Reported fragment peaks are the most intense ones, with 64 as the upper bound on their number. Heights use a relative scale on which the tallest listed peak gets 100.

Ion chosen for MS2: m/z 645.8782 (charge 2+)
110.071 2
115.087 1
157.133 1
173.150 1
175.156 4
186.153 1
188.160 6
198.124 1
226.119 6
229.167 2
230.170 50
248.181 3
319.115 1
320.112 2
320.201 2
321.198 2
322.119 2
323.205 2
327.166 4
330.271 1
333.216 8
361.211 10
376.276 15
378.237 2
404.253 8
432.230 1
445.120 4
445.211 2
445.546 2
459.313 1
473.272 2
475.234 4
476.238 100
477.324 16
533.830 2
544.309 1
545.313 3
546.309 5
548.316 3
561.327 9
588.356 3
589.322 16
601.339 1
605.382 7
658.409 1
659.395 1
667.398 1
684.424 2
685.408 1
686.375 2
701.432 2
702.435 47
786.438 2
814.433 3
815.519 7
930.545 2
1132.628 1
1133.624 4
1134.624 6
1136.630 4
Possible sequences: {"(+229.16)-MDIPQTK(+229.16)": "99%"}
Formula: C51[13C]8H101N11[15N]2O16S | Calculated mass: 1289.7419 Da | Mass error: -0.0 ppm | Protein match: Glycodelin (PAEP, P09466) | Residues: 19-25 | Peptide ends: one end was not made by the enzyme
Annotation:
110.071 2 unassigned
115.087 1 unassigned
157.133 1 unassigned
173.150 1 unassigned
175.156 4 unassigned
186.153 1 unassigned
188.160 6 unassigned
198.124 1 int(PQ-CO)
226.119 6 int(PQ)
229.167 2 unassigned
230.170 50 tag ion
248.181 3 unassigned
319.115 1 unassigned
320.112 2 unassigned
320.201 2 unassigned
321.198 2 unassigned
322.119 2 unassigned
323.205 2 unassigned
327.166 4 int(PQT)
330.271 1 unassigned
333.216 8 a1
361.211 10 b1
376.276 15 y1
378.237 2 unassigned
404.253 8 unassigned
432.230 1 unassigned
445.120 4 unassigned
445.211 2 unassigned
445.546 2 unassigned
459.313 1 y2-H2O
473.272 2 unassigned
475.234 4 unassigned
476.238 100 b2
477.324 16 y2
533.830 2 unassigned
544.309 1 unassigned
545.313 3 unassigned
546.309 5 unassigned
548.316 3 unassigned
561.327 9 a3
588.356 3 y3-NH3
589.322 16 b3
601.339 1 unassigned
605.382 7 y3
658.409 1 unassigned
659.395 1 unassigned
667.398 1 unassigned
684.424 2 y4-H2O
685.408 1 y4-NH3
686.375 2 b4
701.432 2 unassigned
702.435 47 y4
786.438 2 a5
814.433 3 b5
815.519 7 y5
930.545 2 y6
1132.628 1 unassigned
1133.624 4 unassigned
1134.624 6 unassigned
1136.630 4 unassigned

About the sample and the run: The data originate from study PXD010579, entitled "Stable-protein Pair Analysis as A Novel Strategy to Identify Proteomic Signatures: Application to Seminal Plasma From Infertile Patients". The sample analysed here came from Homo sapiens. Recorded for this sample: material: seminal plasma. Protease: trypsin. Spectra were recorded on LTQ Orbitrap Velos using HCD fragmentation.